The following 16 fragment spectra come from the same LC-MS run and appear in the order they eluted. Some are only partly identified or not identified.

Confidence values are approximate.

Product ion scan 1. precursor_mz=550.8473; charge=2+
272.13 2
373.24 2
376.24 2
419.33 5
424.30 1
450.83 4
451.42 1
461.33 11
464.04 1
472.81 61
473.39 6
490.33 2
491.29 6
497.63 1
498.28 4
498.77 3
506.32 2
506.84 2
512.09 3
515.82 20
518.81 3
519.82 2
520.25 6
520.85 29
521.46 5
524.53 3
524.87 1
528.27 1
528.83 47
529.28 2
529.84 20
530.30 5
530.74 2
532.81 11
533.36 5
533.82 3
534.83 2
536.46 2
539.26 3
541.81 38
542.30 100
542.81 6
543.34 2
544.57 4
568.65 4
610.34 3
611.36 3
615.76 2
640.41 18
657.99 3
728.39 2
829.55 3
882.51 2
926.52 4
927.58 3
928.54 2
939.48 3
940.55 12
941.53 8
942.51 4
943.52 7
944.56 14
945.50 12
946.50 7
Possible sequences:
1) [+304.2071]-PIGRTPR (50%)
2) [+304.2071]-RPGLTPR (10%)
The fragments do not clearly separate these candidates.
Observed mass: 1099.680 Da
Fragment assignments under the best match: y2 (272.13); y4 (529.28); b5 (829.55); b6 (926.52); prec-H2O 2+ (542.30)

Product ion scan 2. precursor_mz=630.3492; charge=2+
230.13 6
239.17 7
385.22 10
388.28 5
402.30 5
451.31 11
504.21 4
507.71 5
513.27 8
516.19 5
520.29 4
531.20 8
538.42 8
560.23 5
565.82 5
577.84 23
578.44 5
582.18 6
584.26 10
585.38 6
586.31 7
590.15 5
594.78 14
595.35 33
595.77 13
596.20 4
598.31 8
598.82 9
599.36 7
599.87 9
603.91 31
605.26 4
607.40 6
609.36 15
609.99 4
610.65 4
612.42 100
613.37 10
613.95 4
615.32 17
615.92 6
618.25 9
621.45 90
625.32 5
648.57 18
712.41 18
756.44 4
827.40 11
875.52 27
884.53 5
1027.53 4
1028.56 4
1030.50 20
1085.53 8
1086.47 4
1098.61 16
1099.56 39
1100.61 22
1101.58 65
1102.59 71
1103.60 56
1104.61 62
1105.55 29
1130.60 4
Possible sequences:
1) [+42.0106]-SVRYSSSK[+304.2071] (98%)
Mods: acetylation on the N-terminus and a TMTpro tag on K8
Chemical formula: C48[13C]7H91N13[15N]2O18
Protein: Keratin, type I cytoskeletal 10 (KRT10, P13645)
Protein positions: 2-9
Observed mass: 1258.684 Da
Fragment assignments: y1 (451.31); y2 (538.42); y3 (625.32); y4 (712.41); y5 (875.52); y7 (1130.60); y7 2+ (565.82); b3 (385.22); b4-NH3 (531.20); b5-NH3 (618.25); prec-H2O 2+ (621.45)

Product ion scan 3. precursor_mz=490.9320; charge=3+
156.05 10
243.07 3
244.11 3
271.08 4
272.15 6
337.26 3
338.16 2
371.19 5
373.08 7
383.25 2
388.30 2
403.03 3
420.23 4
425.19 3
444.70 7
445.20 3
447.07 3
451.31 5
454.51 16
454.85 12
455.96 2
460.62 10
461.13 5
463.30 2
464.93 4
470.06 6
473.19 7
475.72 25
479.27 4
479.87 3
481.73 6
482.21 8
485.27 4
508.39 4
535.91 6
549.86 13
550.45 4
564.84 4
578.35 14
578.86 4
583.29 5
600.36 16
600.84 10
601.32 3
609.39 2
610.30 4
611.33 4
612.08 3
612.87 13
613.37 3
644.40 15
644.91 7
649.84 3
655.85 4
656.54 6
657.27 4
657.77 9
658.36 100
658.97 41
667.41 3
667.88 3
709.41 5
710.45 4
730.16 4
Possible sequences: no confident match
Observed mass: 1469.774 Da

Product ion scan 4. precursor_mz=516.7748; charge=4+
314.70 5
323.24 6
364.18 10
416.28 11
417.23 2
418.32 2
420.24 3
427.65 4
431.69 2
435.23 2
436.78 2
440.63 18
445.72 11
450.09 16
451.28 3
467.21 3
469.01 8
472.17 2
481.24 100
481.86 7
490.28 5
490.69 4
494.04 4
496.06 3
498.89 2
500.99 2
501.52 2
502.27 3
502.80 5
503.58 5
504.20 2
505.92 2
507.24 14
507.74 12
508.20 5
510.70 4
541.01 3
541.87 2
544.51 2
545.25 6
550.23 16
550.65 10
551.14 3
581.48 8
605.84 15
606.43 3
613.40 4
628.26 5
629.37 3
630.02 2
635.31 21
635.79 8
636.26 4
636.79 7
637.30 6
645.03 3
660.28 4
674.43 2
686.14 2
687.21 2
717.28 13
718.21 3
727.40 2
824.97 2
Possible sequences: unidentified
Observed mass: 2063.070 Da

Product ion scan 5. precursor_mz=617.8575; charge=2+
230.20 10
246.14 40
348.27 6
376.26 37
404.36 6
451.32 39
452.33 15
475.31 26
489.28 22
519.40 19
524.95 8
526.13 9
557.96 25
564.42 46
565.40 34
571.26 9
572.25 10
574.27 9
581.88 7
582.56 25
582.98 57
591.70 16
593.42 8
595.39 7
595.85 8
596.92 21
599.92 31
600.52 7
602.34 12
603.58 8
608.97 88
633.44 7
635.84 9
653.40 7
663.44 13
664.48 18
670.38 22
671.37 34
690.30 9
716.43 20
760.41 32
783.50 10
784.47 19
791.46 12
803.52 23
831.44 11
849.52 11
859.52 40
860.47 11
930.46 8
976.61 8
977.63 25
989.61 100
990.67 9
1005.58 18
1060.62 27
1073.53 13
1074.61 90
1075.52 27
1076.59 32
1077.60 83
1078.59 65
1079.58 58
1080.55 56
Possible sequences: unassigned
Observed mass: 1233.700 Da

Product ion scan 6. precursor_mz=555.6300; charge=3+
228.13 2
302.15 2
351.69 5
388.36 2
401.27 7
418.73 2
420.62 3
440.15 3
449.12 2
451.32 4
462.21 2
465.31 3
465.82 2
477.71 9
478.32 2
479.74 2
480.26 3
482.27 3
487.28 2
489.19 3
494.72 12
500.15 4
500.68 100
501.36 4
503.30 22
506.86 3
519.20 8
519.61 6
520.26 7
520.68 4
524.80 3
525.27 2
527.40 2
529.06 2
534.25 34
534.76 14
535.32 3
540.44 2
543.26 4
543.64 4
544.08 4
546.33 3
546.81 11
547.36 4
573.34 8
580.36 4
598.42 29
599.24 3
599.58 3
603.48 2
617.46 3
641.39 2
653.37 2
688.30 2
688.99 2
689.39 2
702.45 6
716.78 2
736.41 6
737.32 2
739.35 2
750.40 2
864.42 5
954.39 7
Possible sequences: unassigned
Observed mass: 1663.868 Da

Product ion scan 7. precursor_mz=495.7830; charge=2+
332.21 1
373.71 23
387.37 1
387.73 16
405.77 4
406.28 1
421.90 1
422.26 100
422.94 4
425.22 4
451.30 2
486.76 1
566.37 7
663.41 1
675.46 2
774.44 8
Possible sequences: no peptide assigned
Observed mass: 989.551 Da

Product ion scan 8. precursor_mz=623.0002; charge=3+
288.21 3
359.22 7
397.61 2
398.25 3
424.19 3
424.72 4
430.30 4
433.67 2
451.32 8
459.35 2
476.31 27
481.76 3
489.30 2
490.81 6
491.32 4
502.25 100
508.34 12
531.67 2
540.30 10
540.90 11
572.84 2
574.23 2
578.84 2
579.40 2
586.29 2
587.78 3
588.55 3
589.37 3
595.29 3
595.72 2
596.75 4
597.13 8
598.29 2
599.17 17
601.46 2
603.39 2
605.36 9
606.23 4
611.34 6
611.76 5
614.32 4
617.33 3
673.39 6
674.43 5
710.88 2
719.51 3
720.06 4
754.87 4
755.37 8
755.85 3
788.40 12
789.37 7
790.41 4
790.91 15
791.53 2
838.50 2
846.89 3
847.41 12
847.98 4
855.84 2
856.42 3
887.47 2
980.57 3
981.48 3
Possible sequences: no peptide assigned
Observed mass: 1865.979 Da

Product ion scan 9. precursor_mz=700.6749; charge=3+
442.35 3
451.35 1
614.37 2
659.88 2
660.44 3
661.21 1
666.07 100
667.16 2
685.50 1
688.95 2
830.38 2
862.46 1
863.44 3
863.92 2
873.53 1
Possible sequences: none found
Observed mass: 2099.003 Da

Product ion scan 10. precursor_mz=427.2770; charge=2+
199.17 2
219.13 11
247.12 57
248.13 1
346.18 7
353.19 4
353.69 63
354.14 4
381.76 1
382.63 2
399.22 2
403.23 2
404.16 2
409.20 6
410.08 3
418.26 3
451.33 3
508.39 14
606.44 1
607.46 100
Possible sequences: unassigned
Observed mass: 852.539 Da

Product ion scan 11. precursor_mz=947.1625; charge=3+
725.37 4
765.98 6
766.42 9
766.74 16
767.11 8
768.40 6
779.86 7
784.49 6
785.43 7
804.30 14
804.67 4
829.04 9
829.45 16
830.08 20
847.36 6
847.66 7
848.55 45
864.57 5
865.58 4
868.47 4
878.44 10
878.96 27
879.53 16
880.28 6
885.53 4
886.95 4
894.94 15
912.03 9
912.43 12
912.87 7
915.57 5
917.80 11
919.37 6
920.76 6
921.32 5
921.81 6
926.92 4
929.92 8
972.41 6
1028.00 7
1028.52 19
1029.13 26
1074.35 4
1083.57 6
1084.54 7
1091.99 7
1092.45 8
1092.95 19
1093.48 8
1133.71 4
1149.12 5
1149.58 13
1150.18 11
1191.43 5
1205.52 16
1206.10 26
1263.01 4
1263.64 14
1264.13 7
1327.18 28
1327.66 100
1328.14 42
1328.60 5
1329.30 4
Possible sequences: not identified
Observed mass: 2838.466 Da

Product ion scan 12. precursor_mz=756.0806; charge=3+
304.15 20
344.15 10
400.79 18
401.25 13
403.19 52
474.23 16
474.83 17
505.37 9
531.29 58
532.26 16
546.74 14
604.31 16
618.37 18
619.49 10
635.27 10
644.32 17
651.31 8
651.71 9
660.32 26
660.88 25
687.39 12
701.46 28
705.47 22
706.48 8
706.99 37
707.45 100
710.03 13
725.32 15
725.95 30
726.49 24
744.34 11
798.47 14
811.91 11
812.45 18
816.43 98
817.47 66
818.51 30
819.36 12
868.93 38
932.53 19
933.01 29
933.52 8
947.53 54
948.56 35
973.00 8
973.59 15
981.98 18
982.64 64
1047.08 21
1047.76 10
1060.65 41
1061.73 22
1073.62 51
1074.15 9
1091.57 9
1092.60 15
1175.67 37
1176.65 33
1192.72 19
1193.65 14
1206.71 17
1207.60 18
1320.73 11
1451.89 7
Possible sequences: no confident match
Observed mass: 2265.220 Da

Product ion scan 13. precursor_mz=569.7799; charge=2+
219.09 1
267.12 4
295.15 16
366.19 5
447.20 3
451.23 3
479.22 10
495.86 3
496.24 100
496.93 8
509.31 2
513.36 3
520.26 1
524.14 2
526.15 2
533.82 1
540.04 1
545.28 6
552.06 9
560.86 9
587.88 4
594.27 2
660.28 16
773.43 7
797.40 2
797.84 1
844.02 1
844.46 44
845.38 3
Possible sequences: no peptide assigned
Observed mass: 1137.545 Da

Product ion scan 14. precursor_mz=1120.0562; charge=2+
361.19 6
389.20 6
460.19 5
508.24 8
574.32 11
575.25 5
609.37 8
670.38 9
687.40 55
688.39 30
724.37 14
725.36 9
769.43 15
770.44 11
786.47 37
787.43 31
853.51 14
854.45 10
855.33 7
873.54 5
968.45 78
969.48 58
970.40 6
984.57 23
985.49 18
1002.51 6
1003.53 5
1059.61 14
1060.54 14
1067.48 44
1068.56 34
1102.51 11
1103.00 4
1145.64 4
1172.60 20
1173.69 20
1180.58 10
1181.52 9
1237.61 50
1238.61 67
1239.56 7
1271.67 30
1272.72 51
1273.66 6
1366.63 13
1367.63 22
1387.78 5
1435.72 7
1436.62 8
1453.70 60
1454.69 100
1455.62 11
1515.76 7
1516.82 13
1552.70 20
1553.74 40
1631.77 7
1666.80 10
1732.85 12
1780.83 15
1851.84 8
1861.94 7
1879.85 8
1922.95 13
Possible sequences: no peptide assigned
Observed mass: 2238.098 Da

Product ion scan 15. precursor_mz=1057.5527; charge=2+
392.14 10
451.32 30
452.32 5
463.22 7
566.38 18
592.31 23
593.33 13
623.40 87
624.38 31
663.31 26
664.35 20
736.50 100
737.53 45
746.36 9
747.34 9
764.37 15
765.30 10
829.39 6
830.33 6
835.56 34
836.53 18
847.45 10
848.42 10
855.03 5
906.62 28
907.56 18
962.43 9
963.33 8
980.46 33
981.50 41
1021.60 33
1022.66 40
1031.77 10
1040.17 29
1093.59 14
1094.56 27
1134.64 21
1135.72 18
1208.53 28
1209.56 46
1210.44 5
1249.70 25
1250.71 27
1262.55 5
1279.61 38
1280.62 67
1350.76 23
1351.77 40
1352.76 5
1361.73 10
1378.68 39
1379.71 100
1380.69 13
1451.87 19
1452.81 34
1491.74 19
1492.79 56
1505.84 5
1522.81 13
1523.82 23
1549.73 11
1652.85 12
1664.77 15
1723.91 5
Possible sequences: unknown
Observed mass: 2113.091 Da

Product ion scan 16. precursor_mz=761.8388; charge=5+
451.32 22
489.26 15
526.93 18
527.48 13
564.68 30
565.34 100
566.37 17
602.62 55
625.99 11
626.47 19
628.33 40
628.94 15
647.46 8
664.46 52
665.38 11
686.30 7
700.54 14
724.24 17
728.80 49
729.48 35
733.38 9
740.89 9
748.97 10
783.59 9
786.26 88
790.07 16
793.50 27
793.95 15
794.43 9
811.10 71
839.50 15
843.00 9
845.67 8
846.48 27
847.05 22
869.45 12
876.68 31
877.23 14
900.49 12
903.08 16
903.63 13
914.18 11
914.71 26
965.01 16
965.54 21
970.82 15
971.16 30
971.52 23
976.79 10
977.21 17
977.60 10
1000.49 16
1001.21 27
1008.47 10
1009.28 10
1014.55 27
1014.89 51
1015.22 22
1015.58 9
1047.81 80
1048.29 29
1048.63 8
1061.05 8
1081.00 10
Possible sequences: no confident match
Observed mass: 3804.158 Da

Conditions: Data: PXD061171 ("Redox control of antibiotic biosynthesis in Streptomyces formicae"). Sample from Streptomyces formicae. Experimental condition: material: whole-cell biomass; medium: SFM agar; time: 5 days growth. Proteolytic enzyme: trypsin. How were the spectra acquired? On Orbitrap Eclipse, using CID. Fragment tolerance: 0.5 m/z.